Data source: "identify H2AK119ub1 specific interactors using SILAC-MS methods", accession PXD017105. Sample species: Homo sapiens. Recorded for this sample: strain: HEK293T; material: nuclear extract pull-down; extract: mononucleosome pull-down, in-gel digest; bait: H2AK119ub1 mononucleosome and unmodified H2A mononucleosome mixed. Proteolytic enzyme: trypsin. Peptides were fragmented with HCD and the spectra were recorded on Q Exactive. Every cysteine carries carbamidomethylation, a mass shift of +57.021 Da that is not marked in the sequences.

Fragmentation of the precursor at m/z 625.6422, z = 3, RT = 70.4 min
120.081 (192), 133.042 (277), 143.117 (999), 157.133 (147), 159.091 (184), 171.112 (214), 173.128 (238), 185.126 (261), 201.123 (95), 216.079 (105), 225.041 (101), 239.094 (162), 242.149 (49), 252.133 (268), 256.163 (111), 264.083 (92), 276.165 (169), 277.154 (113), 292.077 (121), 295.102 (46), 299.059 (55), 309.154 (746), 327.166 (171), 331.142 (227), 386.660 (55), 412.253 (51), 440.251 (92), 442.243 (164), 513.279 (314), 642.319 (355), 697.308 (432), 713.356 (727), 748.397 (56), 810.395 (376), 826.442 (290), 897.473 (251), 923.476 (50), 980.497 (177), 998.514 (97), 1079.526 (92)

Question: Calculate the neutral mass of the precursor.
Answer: Evaluating 3 × (m/z − 1.00728) gives 1873.905 Da.

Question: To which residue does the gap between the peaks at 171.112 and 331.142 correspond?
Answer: For a gap of 160.030, the match is cysteine (C) with carbamidomethylation, with residue mass 160.031.

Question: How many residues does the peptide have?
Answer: A total of 17 residues.

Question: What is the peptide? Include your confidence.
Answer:
1. AVCMLSNTTAIAEAWAR[+10.0083], high, 99%

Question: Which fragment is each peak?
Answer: 185.126 (y1) | 256.163 (y2) | 442.243 (y3) | 513.279 (y4) | 642.319 (y5) | 713.356 (y6) | 826.442 (y7) | 897.473 (y8) | 171.112 (b2) | 331.142 (b3) | 143.117 (a2) | 173.128 (internal-LS-CO) | 201.123 (internal-LS) | 264.083 (internal-CM-CO) | 292.077 (internal-CM) | 133.042 (imm. C(cam)) | 159.091 (imm. W)

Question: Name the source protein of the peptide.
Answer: Tubulin alpha-1A chain (TUBA1A, Q71U36), residues 374 to 390 (shared; other genes: 5).